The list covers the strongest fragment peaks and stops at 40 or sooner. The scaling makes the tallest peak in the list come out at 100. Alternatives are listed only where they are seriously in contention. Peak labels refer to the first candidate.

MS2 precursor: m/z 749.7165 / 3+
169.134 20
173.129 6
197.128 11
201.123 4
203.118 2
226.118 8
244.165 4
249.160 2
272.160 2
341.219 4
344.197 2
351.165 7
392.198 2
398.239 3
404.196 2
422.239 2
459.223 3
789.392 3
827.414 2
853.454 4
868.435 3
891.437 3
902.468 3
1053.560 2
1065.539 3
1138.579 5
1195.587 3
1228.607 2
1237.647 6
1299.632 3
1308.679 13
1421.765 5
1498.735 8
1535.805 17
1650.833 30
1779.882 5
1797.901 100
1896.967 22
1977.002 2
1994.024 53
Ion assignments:
mz,ion
169.134,int. VP-CO
197.128,int. VP
226.118,a3
244.165,y2
341.219,y3
344.197,int. PVF
351.165,b4
398.239,y4
459.223,int. PVFD
868.435,y8
1138.579,y10
1237.647,y11
1308.679,y12
1421.765,y13
1535.805,y14
1650.833,y15
1779.882,y16-H2O
1797.901,y16
1896.967,y17
1977.002,y18-NH3
1994.024,y18
Assignment: N[-17.0265]GVPVFDNLAVNRPC[+57.0215]VNGPPK
Confidence: 70%
Measured neutral mass: 2246.128 Da

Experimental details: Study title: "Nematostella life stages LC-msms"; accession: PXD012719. Material from Nematostella vectensis was analysed. Proteolytic enzyme: trypsin. Instrument of acquisition: Q Exactive. Where isotope peaks gave a fragment's charge, it was converted to its singly charged m/z.